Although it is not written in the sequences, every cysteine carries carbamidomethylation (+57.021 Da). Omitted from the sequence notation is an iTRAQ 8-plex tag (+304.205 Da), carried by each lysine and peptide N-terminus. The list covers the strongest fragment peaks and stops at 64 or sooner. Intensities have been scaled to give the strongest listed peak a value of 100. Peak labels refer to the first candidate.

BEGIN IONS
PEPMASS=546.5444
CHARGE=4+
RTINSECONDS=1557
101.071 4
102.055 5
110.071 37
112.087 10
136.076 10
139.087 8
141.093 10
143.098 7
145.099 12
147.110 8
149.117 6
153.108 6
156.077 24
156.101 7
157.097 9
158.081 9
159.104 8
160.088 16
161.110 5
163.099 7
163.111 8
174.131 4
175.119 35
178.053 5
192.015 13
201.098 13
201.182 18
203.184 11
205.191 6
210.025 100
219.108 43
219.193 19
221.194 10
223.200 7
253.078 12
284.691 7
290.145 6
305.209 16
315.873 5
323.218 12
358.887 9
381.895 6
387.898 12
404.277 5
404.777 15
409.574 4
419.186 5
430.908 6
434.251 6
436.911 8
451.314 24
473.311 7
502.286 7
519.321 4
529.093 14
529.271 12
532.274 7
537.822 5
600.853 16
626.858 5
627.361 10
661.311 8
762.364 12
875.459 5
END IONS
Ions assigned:
- 175.119: y1+ +R
- 290.145: y2+ +D
- 419.186: y3+ +E
- 532.274: y4+ +L
- 661.311: y5+ +E
- 762.364: y6+ +T
- 875.459: y7+ +L
- 404.777: b2++ +AK
- 473.311: b3++ +H
- 315.873: b3+++
- 537.822: b4++ +E
- 358.887: b4+++
- 387.898: b5+++ +S
- 436.911: b6+++ +M[+15.9949]
- 102.055: imm. E
- 110.071: imm. H
- 112.087: imm. R-NH3
Suggested sequence: AKHESM[+15.9949]LTELEDR (99%)
Explained intensity: 25%
Bond coverage: 11 of 12
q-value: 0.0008
Protein match: Putative myosin heavy chain, non-muscle-like (C7M84_023302, A0A3R7MQU7)
Organism: Penaeus vannamei

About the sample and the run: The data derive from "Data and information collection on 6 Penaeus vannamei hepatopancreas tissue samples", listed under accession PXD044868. The biological source of the sample is Penaeus vannamei. The protease used was trypsin. Analysis was carried out on Q Exactive HF.